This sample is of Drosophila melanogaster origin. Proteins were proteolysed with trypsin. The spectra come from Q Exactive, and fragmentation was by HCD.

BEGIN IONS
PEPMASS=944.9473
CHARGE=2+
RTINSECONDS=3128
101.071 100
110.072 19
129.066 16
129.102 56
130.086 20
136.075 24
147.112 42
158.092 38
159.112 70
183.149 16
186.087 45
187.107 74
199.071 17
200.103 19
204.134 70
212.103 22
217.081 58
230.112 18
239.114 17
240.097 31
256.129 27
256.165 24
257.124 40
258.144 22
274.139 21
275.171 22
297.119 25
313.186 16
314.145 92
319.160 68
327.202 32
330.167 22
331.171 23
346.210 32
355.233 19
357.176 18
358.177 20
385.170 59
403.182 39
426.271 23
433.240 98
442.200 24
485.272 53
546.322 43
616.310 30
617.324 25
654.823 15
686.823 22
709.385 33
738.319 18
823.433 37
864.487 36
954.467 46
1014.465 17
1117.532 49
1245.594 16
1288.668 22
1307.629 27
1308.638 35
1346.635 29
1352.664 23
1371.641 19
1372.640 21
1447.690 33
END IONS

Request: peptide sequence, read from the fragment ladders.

A precursor at m/z 944.9473 with charge 2+ means a neutral mass of 1887.880 Da.

From the C-terminus, the y series, with water plus one proton (19.018) as its origin:
y1 147.112: +128.094 = K
y2 275.171: +128.059 = Q
y3 346.210: +71.039 = A
y4 433.240: +87.030 = S
y5 546.322: +113.082 = L/I
y6 709.385: +163.063 = Y
y7 823.433: +114.048 = N
y8 954.467: +131.034 = M
y9 1117.532: +163.065 = Y
y10 1245.594: +128.062 = Q
y11 1346.635: +101.041 = T
y12 1447.690: +101.055 = T
Taking the last y ion from MH+ leaves 441.20 = an open gap

In the b series, reading runs from the N-terminus and begins at a proton (1.007):
b2 186.087: +185.080 = a mass that would fit A + N, or G + Q
b3 314.145: +128.058 = Q
b4 442.200: +128.055 = Q

What the steps support is (185.080 Da)QQTTQYMNYLSAQK; they leave the rest open. Leu and Ile weigh the same, so both are written L.

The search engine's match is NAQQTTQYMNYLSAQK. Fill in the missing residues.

185.080 Da is NA, whose residues add up to 185.080.
Its calculated mass is 1887.879 Da, and the precursor gives 1887.880.

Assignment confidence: very strong, 99%
Peak identities: immonium Q at 101.07; y1-H2O at 129.10; y1-NH3 at 130.09; immonium Y at 136.08; y1 at 147.11; a2 at 158.09; b2 at 186.09; y2-NH3 at 258.14; y2 at 275.17; b3-NH3 at 297.12; b3 at 314.15; y3 at 346.21; y4 at 433.24; b4 at 442.20; y5 at 546.32; y6 at 709.39; y7 at 823.43; y8 at 954.47; y9 at 1117.53; y10 at 1245.59; y11 at 1346.64; y12 at 1447.69